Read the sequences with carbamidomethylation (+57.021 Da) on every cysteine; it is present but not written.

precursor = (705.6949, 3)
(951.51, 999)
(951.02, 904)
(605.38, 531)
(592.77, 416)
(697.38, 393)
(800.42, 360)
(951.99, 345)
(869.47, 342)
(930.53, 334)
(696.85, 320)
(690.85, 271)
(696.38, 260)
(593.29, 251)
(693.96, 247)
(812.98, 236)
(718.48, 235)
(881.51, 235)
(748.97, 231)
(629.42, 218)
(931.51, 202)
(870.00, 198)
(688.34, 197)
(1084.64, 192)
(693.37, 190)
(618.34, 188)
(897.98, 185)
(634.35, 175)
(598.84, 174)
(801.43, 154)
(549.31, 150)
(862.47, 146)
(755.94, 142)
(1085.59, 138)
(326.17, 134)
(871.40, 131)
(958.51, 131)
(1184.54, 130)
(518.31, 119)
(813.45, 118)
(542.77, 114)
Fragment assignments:
y4 518.31
y5 +S 605.38
y6 +I 718.48
y7 +Y 881.51
y12^2+ 697.38
y15^2+ +TNE 869.47
y16^2+ +Y 951.02
b5 593.29
b13^2+ 755.94
Best hit: TLYTNELDRGAYISETLR (90%)
PTMs: none
Precursor mass error: -0.7 ppm
Backbone bonds with an ion: 8 of 17
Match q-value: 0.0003
Neutral mass: 2114.063 Da
Order not shown by the fragments: T1-L2, T4-N5, L7-A11, E15-R18

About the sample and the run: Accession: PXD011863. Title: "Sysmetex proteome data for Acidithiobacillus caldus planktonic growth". Sample from Acidithiobacillus caldus. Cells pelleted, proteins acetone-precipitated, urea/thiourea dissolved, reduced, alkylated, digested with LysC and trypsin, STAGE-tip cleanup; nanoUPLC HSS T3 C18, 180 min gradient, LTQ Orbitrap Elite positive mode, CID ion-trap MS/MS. Experimental condition: material: planktonic cells. The proteins had been digested by trypsin. Acquired on LTQ Orbitrap Elite. Fragment tolerance: 0.5 m/z.